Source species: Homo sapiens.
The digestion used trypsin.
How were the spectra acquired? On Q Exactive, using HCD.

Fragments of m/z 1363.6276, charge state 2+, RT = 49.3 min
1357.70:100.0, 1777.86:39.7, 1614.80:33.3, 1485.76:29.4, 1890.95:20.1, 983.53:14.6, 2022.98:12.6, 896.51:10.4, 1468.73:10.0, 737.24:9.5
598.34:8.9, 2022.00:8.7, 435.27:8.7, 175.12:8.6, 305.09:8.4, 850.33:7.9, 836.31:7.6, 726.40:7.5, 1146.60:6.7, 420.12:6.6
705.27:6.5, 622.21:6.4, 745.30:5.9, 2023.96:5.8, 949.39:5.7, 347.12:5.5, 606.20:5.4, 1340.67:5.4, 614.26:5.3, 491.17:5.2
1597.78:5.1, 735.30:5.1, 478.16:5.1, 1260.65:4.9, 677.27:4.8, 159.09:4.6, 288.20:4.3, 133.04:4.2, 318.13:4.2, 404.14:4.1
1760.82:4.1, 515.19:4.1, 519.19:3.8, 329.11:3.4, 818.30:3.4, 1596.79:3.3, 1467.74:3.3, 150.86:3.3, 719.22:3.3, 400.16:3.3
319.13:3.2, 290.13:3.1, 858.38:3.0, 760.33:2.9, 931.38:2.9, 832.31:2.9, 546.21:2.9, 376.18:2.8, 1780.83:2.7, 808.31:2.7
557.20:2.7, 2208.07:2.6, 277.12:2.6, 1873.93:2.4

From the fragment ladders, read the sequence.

The precursor appears at m/z 1363.6276 with charge 2+; its neutral mass is 2725.241 Da.

y series read C-terminus first; origin at water plus a proton (19.018):
y1 175.12: +156.10 = R
y2 288.20: +113.08 = L/I
y3 435.27: +147.07 = F
y4 598.34: +163.07 = Y
y5 726.40: +128.06 = Q
y7 896.51: +170.11 = a gap that could be A + V, or G + L/I
y8 983.53: +87.02 = S
y9 1146.60: +163.07 = Y
y10 1260.65: +114.05 = N
y11 1357.70: +97.05 = P
y12 1485.76: +128.06 = Q
y13 1614.80: +129.04 = E
y14 1777.86: +163.06 = Y
y15 1890.95: +113.09 = L/I
y16 2022.00: +131.05 = M
y17 2208.07: +186.07 = W
The gap from the last y ion to the whole peptide (MH+) is 518.18, which corresponds to a gap of unknown composition

b ladder, starting at 1.007 for a proton, read from the N-terminus:
b ion 519.19: +518.18 = a gap of unknown composition
b ion 705.27: +186.08 = W
b ion 836.31: +131.04 = M
b ion 949.39: +113.08 = L/I

That gives (518.18 Da)WMLYEQPNYS(170.11 Da)QYFLR; these steps do not settle the rest. Read L as L or I.

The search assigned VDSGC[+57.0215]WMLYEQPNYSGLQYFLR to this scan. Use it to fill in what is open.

VDSGC[+57.0215] weighs 518.179, for the gap of 518.18.
GL weighs 170.106, for the gap of 170.11.
The peptide's calculated mass is 2725.230 Da.

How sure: 99%
Annotation: 133.04 (Imm-C(cam)); 159.09 (Imm-W); 175.12 (y(1)); 288.20 (y(2)); 290.13 (internal WM-CO); 305.09 (internal SGC[+57.0215]); 318.13 (internal WM); 319.13 (internal C[+57.0215]W-CO); 347.12 (internal C[+57.0215]W); 404.14 (internal GC[+57.0215]W); 420.12 (internal DSGC[+57.0215]); 435.27 (y(3)); 478.16 (internal C[+57.0215]WM); 491.17 (internal SGC[+57.0215]W); 519.19 (b(5)); 598.34 (y(4)); 677.27 (a(6)); 705.27 (b(6)); 726.40 (y(5)); 808.31 (a(7)); 818.30 (b(7)-H2O); 836.31 (b(7)); 896.51 (y(7)); 931.38 (b(8)-H2O); 949.39 (b(8)); 983.53 (y(8)); 1146.60 (y(9)); 1260.65 (y(10)); 1340.67 (y(11)-NH3); 1357.70 (y(11)); 1467.74 (y(12)-H2O); 1468.73 (y(12)-NH3); 1485.76 (y(12)); 1596.79 (y(13)-H2O); 1597.78 (y(13)-NH3); 1614.80 (y(13)); 1777.86 (y(14)); 1873.93 (y(15)-NH3); 1890.95 (y(15)); 2022.00 (y(16)); 2208.07 (y(17))